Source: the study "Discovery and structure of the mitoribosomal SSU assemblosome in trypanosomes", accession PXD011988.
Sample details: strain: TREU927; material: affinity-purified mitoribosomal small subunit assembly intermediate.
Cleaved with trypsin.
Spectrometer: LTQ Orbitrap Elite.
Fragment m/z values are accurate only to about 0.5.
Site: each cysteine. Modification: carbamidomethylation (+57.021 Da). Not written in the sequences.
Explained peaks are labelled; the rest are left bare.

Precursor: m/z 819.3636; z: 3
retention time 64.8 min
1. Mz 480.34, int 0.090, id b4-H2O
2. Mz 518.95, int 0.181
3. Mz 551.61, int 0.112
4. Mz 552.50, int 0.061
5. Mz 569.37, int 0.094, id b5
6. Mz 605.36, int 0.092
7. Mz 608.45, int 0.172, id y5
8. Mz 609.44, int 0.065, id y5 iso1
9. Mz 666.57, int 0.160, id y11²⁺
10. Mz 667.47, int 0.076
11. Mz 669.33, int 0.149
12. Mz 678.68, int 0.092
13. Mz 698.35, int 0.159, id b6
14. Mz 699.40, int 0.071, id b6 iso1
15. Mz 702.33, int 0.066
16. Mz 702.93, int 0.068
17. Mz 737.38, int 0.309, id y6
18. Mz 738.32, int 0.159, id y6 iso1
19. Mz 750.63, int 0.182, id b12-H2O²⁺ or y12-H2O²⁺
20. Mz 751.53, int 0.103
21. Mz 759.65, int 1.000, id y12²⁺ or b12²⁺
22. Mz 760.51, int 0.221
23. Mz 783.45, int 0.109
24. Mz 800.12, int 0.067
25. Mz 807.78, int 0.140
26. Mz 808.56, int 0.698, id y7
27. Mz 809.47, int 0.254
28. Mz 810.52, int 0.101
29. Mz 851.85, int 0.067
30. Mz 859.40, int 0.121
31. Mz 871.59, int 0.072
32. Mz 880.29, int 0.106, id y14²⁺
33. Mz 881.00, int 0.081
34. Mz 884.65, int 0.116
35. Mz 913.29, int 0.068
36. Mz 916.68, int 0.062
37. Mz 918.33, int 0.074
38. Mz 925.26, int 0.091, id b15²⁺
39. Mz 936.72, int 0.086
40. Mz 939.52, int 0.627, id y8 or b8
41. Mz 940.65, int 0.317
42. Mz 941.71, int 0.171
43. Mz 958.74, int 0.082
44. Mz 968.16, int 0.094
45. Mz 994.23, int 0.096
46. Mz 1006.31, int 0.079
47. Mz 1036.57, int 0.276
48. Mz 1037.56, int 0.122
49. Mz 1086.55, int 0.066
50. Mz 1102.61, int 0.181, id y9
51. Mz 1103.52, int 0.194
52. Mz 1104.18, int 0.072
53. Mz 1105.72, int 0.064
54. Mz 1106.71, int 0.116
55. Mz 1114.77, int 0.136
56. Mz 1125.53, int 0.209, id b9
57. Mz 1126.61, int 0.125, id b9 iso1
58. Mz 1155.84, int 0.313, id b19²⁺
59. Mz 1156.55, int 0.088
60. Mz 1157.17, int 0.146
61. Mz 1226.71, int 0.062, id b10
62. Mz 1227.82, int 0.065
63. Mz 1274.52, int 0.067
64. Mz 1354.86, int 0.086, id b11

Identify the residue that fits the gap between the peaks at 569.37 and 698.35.
The two peaks differ by 128.98; this matches glutamate (E), residue mass 129.04.

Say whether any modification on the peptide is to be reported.
Yes, it is modified: cyclisation to pyroglutamate on the N-terminus.

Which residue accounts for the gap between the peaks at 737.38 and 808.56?
With a residue mass of 71.04, alanine (A) matches the gap of 71.18.

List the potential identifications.
[-17.0265]-QKEEAEQLWTQYMAECSDVK - high, 99%

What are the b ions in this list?
b5, b6, b9, b10, b11, b15 and b19.